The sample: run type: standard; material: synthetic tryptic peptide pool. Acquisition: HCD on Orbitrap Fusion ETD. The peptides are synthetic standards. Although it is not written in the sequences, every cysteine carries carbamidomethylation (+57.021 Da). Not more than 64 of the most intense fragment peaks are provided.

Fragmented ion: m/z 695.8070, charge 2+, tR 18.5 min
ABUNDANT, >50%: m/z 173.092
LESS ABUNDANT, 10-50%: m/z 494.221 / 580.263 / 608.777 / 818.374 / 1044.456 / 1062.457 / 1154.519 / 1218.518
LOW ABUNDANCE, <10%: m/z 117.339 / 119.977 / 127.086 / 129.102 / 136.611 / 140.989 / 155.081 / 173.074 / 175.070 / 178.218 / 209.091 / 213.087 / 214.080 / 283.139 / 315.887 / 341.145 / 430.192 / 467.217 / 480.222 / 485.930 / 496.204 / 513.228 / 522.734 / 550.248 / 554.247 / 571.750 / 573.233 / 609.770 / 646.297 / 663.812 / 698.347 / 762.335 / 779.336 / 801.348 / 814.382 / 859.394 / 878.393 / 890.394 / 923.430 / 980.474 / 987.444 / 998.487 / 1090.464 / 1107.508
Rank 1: SSGPPM(ox)PHAPDQPG 0.99
PTMs: oxidation on M6
Elemental formula: C58H87N17O21S
Calculated monoisotopic mass: 1389.5983 Da
Explained intensity: 80%
Backbone bonds with an ion: 7 of 13
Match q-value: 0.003
Peptide ends: one end was not made by the enzyme
Order not fixed by the main ion series: P5-M6, P7-A9, P10-D11, P13-G14
Fragment assignments: y2 at 173.092; b12 at 1218.518; b12-CH4SO at 1154.519; y11^2 at 580.263; y8 at 818.374; y10-H2O at 1044.456; y10 at 1062.457; y12^2 at 608.777; b9 at 878.393; PHAPDQ internal at 646.297; y10-H2O^2 at 522.734; b9-CH4SO at 814.382; b11 at 1090.464; b12^2 at 609.770; b3-H2O at 214.080; y3-H2O at 283.139; PM(ox)PHA internal at 550.248; y2-H2O at 155.081; y5 at 513.228; y5-NH3 at 496.204; PDQ internal at 341.145; y11-NH3^2 at 571.750; parent-CH4SO^2 at 663.812; b6 at 573.233; y8-NH3 at 801.348; PD internal at 213.087; b2 at 175.070